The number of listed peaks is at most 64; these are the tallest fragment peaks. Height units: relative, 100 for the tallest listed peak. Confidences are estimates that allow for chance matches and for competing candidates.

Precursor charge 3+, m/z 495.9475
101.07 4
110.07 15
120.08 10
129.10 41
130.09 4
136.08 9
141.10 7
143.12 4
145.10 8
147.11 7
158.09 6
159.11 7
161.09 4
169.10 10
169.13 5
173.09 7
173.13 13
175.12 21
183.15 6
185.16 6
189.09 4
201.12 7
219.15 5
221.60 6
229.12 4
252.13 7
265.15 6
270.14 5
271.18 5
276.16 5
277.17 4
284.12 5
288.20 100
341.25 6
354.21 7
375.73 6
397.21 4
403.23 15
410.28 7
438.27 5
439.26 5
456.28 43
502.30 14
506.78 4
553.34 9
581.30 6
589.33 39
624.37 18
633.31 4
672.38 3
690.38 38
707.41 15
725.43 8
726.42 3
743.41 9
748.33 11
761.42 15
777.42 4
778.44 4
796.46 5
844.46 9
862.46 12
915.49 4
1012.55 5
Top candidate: KVIDPATATSVDLR
Match probability: 99%
Mods: none
Formula: C64H112N18O22
Theoretical neutral mass: 1484.8199 Da
Error: +0.5 ppm
Protein's organism: Homo sapiens
Observed mass: 1484.821 Da
Order not shown by the fragments: K1-I3
Matched peaks:
y2: 288.20
b4: 456.28
y5: 589.33
y6: 690.38
y1: 175.12
b6: 624.37
b7-18: 707.41
y3: 403.23
y7: 761.42
y4: 502.30
y8: 862.46
internal PA: 169.10
b5: 553.34
y8-18: 844.46
y7-18: 743.41
internal AT-28: 145.10
b7: 725.43
internal AT: 173.09
internal PAT-18: 252.13
internal ID-28: 201.12
b7-18(2+): 354.21
internal PA-28: 141.10
y1-17: 158.09
b3: 341.25
internal PAT: 270.14
b4-18: 438.27
y2-17: 271.18
b8: 796.46
y10-18: 1012.55
internal DPA: 284.12
b4-17: 439.26
internal TS: 189.09
y9-18: 915.49
y10-18(2+): 506.78
internal ID: 229.12
internal IDPA: 397.21
b8-18: 778.44
b5(2+): 277.17
internal TS-28: 161.09

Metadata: Sample species: Homo sapiens. Conditions of this sample: material: liver tissue; method: LC-MS/MS, Q Exactive HF. Ions fragmented via HCD.